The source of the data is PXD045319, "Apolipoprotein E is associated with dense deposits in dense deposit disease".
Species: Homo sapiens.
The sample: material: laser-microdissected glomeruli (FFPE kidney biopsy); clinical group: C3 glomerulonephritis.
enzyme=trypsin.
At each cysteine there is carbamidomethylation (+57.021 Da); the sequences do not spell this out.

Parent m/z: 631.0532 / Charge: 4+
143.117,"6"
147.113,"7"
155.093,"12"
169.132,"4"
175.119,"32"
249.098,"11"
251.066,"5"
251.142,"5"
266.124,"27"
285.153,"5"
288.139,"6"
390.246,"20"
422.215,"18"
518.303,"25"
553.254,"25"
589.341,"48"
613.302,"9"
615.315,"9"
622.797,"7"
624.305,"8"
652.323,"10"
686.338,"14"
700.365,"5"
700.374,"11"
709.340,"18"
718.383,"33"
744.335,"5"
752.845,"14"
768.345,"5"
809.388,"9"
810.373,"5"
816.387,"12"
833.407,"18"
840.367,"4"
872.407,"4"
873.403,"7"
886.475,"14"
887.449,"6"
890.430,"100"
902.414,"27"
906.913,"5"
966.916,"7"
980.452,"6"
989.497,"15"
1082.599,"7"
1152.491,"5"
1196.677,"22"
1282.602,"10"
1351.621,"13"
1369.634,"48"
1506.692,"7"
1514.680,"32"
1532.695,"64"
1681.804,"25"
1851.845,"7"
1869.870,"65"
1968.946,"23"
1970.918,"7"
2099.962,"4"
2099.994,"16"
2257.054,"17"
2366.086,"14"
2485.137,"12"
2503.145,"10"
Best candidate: HQGVMVGMGQK[+14.0157]DSYVGDEAQSKR
Confidence: 0.75
Lower-ranked matches: HQGVMVGMGQKD[+14.0157]SYVGDEAQSKR - 0.10
Neutral mass: 2520.184 Da
Ions assigned (best match):
ion	m/z
y1	175.119
b2-NH3	249.098
y4-NH3 2+	251.142
b2	266.124
int QGV	285.153
int GVM	288.139
y3	390.246
b4	422.215
y4	518.303
b5	553.254
y5	589.341
b6	652.323
y6-H2O	700.374
b7	709.340
y6	718.383
b15 2+	816.387
y7	833.407
y8-NH3	873.403
y8	890.430
b17 2+	902.414
y9	989.497
b12	1282.602
b13-H2O	1351.621
b13	1369.634
b14-H2O	1514.680
b14	1532.695
y15	1681.804
y17-H2O	1851.845
y17	1869.870
y18	1968.946
y19	2099.994